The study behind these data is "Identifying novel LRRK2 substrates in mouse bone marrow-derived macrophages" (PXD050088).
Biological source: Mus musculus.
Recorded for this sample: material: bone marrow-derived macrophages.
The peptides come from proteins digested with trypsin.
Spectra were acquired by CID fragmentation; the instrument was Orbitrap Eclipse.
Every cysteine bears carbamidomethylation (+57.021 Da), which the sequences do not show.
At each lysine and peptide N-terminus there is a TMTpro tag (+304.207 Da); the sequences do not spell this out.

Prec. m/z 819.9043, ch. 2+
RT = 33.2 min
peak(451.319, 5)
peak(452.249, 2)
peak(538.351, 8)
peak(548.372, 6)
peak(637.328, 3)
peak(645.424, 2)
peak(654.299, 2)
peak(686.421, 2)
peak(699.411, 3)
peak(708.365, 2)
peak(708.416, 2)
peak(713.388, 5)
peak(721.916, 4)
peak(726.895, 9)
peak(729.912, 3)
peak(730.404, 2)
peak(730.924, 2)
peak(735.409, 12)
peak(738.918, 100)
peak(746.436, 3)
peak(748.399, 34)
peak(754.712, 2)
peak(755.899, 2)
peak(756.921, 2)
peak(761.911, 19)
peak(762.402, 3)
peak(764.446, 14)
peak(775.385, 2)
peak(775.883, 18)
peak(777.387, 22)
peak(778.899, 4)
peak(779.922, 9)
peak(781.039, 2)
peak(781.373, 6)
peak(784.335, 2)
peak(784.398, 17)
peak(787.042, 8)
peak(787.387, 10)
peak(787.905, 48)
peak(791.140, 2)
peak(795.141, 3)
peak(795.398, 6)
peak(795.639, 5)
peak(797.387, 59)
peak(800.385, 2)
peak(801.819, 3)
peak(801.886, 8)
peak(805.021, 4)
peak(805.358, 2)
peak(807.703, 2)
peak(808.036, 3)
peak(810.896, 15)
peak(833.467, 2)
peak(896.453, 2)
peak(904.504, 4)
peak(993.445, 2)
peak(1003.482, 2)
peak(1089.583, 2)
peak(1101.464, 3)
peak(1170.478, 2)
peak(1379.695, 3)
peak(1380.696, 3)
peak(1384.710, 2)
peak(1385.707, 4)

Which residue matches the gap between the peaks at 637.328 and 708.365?
The residue matching the gap of 71.037 is alanine (A), residue mass 71.037.

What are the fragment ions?
451.32 -> y1, 538.35 -> y2, 764.45 -> y4, 452.25 -> b1, 637.33 -> b3, 708.37 -> b4, 1101.46 -> b7, 746.44 -> y4-H2O, 833.47 -> y5-H3PO4, 904.50 -> y6-H3PO4, 1089.58 -> y8-H3PO4, 777.39 -> b5-H3PO4, 1003.48 -> b7-H3PO4, 1170.48 -> b8-H2O, 787.91 -> prec-CH4SO^2+, 810.90 -> prec-H2O^2+

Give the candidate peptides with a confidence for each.
#1 M(+15.99)GQAS(+79.97)PESK | 0.99

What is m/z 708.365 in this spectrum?
m/z 708.365 is identified as b4, representing the first 4 residues (MGQA), charge 1+.

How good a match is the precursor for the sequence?
Calculation gives m/z 819.9063, hence an error of -2.5 ppm.

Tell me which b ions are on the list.
b1, b3, b4 and b7.

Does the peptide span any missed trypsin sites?
Missed sites: 0.